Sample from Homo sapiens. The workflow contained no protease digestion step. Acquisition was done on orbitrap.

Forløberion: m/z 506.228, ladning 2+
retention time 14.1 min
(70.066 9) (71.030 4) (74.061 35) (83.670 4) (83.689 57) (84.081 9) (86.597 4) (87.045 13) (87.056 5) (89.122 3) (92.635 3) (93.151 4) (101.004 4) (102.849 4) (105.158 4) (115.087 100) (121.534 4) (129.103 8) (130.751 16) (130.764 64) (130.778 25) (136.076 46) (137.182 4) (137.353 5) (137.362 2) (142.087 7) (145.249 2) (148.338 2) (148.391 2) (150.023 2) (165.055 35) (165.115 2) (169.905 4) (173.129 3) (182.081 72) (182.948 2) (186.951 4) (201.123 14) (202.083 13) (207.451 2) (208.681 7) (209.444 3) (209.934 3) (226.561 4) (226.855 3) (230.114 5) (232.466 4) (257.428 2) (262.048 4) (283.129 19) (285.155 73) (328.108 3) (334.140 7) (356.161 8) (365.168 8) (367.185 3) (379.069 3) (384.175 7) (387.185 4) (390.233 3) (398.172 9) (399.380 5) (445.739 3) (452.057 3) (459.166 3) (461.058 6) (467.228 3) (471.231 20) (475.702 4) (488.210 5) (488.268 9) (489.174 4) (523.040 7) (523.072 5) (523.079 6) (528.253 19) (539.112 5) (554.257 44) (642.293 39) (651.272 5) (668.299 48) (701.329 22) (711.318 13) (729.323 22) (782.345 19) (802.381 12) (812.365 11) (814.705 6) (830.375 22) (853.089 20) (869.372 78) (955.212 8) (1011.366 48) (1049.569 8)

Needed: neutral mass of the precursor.
Applying (m/z − 1.00728) × 2 yields 1010.441 Da.

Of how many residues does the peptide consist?
Peptide length = 9 residues.

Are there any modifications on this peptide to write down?
No, nothing to report.

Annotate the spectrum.
182.08 is y(1)+ +Y; 467.23 is y(3)+ +RE; 554.26 is y(4)+ +S; 668.30 is y(5)+ +N; 782.35 is y(6)+ +N; 869.37 is y(7)+ +S; 230.11 is b(3)+ +AAS; 701.33 is b(7)+; 830.38 is b(8)+ +E; 651.27 is y(5)-NH3+; 812.37 is b(8)-H2O+; 115.09 is a(2)+; 802.38 is a(8)+; 87.06 is Imm-N; 136.08 is Imm-Y

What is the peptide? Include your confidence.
{"AASNNSREY": "99%"}

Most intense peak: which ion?
The ion observed at m/z 115.087 is a(2)+. It represents the first 2 residues (AA), charge 1+, minus CO.